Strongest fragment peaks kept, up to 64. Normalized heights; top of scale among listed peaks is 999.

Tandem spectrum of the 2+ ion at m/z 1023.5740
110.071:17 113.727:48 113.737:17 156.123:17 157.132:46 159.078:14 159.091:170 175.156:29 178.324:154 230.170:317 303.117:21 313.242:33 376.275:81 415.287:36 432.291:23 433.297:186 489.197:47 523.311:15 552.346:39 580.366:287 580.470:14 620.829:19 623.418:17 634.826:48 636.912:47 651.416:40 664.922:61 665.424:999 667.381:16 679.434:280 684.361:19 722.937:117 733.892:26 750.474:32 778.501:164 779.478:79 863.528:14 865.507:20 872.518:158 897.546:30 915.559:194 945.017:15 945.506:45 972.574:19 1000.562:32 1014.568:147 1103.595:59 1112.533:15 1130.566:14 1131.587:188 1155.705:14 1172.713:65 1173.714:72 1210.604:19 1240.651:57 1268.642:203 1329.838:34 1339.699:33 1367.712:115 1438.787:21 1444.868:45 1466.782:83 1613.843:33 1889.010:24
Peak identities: 110.071 is Imm-H, 159.091 is Imm-W, 230.170 is cleaved tag, 376.275 is y1, 415.287 is y2-18, 433.297 is y2, 580.366 is y3, 634.826 is b8^2+, 679.434 is y4, 684.361 is b9^2+, 733.892 is b10^2+, 778.501 is y5, 915.559 is y6, 1014.568 is p-18^2+, 1103.595 is a7, 1131.587 is b7, 1240.651 is a8, 1268.642 is b8, 1367.712 is b9, 1438.787 is a10, 1466.782 is b10, 1613.843 is b11
Best hit: [TMT6plex]-TEWLDGK[Lactyl]HVVFGK[TMT6plex] (0.75)
Measured neutral mass: 2045.133 Da

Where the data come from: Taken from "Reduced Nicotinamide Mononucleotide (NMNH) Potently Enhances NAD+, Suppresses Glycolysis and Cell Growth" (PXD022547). The biological material was derived from Homo sapiens. Sample conditions: material: cultured cells. Digest: trypsin. The instrument was Orbitrap Fusion Lumos, and the fragmentation method was HCD.